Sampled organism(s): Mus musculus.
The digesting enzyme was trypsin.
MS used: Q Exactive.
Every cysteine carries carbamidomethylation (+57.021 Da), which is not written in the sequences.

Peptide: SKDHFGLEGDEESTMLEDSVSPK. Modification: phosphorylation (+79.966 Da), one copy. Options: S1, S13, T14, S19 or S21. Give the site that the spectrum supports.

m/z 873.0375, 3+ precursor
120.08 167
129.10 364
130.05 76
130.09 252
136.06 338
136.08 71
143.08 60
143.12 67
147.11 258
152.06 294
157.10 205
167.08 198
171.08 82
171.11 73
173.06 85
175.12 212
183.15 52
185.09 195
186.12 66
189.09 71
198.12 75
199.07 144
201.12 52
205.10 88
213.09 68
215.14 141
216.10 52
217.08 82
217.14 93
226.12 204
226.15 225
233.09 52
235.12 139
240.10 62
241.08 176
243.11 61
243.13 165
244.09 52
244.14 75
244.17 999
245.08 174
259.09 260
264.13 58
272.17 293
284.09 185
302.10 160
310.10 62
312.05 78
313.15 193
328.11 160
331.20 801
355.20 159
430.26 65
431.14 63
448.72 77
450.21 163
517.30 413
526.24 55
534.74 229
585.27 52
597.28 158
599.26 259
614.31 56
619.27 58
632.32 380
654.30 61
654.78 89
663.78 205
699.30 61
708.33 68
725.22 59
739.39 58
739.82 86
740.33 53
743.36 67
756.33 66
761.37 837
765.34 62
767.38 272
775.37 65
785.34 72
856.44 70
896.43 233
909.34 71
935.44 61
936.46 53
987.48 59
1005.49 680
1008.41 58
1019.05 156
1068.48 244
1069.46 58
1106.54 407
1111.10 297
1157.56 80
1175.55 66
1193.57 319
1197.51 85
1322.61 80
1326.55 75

The site is S1, that is, S[Phospho]KDHFGLEGDEESTMLEDSVSPK. The ions y11 at 1193.57 and y12 at 1322.61 fit S1 and not S13. S1 fits y10 at 1106.54, y11 at 1193.57 and y12 at 1322.61; the alternative, T14, fails to. Ion evidence (y5 at 517.30, y7 at 761.37 and y9 at 1005.49) fits S1, not S19.

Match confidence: very strong
Identified fragments:
120.08: F immonium
129.10: y1-H2O
130.09: y1-NH3
143.12: internal-GL-CO
147.11: y1
157.10: y3-H2O++
167.08: internal-SP-H2O
171.08: internal-ST-H2O
171.11: internal-GL
173.06: internal-GD
185.09: internal-SP
189.09: internal-ST
198.12: b2-H3PO4
199.07: internal-ES-H2O
205.10: internal-TM-CO
215.14: internal-LE-CO
217.08: internal-ES
226.15: y2-H2O
233.09: internal-TM
241.08: internal-EE-H2O
243.13: internal-LE
244.17: y2
245.08: internal-DE
259.09: internal-EE
284.09: internal-EGD-H2O
302.10: internal-EGD
313.15: b3-H3PO4
331.20: y3
430.26: y4
431.14: internal-EGDE
448.72: b8-H3PO4++
450.21: b4-H3PO4
517.30: y5
534.74: b10-H3PO4++
599.26: b11-H3PO4++
614.31: y6-H2O
632.32: y6
654.30: b6-H3PO4
663.78: b12-H3PO4++
743.36: y7-H2O
761.37: y7
767.38: b7-H3PO4
856.44: y8-H2O
896.43: b8-H3PO4
987.48: y9-H2O
1005.49: y9
1068.48: b10-H3PO4
1106.54: y10
1175.55: y11-H2O
1193.57: y11
1197.51: b11-H3PO4
1322.61: y12
1326.55: b12-H3PO4